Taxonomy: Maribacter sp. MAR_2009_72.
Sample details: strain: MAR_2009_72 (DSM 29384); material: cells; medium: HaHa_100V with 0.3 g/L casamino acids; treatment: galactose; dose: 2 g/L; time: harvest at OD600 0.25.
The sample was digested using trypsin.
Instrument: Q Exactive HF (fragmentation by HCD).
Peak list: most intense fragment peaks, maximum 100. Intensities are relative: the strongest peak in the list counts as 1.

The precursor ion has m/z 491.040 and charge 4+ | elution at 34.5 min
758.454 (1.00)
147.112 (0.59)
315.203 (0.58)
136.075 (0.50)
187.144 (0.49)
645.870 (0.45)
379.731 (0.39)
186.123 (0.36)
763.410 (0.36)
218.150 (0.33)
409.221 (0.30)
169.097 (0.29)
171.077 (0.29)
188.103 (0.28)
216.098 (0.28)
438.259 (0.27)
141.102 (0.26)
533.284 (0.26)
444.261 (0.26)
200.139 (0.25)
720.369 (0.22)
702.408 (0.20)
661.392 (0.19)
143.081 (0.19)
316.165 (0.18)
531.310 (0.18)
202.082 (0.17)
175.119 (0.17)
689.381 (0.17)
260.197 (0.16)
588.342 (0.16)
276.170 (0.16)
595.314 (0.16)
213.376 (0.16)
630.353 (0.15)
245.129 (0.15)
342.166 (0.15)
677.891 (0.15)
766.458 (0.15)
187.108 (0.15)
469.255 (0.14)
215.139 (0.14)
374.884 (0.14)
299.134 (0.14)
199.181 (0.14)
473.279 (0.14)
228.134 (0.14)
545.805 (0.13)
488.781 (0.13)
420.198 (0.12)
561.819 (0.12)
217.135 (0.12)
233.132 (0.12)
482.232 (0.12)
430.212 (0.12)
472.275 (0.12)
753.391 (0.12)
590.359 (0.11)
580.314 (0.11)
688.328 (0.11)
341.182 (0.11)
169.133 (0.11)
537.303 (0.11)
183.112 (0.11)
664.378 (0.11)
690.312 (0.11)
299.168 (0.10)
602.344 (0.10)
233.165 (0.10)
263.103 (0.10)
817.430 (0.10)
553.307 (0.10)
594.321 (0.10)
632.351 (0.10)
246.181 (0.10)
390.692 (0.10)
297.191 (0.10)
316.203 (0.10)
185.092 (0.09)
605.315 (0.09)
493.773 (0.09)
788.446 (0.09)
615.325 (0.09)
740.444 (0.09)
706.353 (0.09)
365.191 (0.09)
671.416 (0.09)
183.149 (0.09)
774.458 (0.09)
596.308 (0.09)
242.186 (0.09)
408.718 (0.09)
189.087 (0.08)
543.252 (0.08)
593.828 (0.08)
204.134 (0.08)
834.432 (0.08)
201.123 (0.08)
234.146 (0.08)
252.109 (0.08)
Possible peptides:
  NTTIKIPAHNIPAFKPAK - 99%
Modifications: none
Molecular formula: C91H149N25O23
Theoretical neutral mass: 1960.1258 Da
Explained intensity: 40%
Cleavages seen: 13 of 17
Neutral mass: 1960.131 Da
Order not shown by the fragments: N1-T2, T3-I4, P7-A8, F14-K15
Explained peaks: 147.112 y1 | 188.103 a2 | 200.139 y2-H2O | 201.123 y2-NH3 | 216.098 b2 | 218.150 y2 | 297.191 y3-H2O | 299.134 b3-H2O | 315.203 y3 | 316.165 int(PAF) | 365.191 int(HNI) | 374.884 y10^3 | 379.731 y7^2 | 420.198 int(PAHN) | 444.261 int(PAFK) | 488.781 b9^2 | 533.284 int(PAHNI) | 545.805 b10^2 | 553.307 y10-NH3^2 | 561.819 y10^2 | 590.359 y5 | 593.828 b11-NH3^2 | 602.344 b11^2 | 645.870 y12^2 | 661.392 y6 | 671.416 b6 | 702.408 y13^2 | 758.454 y7 | 766.458 y14^2